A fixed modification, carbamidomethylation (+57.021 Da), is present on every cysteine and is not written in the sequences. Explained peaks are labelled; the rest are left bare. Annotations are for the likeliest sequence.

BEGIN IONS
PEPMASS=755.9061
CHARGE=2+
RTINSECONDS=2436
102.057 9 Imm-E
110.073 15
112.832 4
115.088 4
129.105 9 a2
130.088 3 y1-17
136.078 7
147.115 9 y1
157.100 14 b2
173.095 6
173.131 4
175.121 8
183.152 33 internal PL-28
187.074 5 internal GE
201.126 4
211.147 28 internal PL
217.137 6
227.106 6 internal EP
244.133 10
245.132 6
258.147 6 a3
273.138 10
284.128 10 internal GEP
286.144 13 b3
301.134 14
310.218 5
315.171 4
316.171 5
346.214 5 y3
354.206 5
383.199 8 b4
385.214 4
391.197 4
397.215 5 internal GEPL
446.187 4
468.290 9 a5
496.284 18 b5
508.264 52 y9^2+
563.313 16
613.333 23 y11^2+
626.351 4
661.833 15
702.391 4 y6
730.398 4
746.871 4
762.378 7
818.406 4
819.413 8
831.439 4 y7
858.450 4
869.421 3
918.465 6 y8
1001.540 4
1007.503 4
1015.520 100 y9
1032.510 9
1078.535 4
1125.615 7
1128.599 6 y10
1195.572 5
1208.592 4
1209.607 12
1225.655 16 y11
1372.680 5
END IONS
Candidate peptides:
#1 VGEPLPSENELAQK: confident
Mods: none | Formula: C65H107N17O24 | Error: +19.9 ppm | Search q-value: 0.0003 | Organism: Brochothrix thermosphacta | Neutral mass: 1509.798 Da
Looks chimeric with: TAAAYGNVTEVEER/2 at m/z 755.37, with b2 173.095, y1 175.121, b3 244.133, b4 315.171, y6 762.378, y9 1032.510, y10 1195.572

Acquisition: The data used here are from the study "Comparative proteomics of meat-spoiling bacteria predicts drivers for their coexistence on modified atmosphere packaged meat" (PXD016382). Sample details: material: bacterial cells; medium: meat simulation medium; time: exponential growth phase. Peptides were generated by digestion with trypsin. Instrument used: Q Exactive HF-X. Fragmentation used: HCD.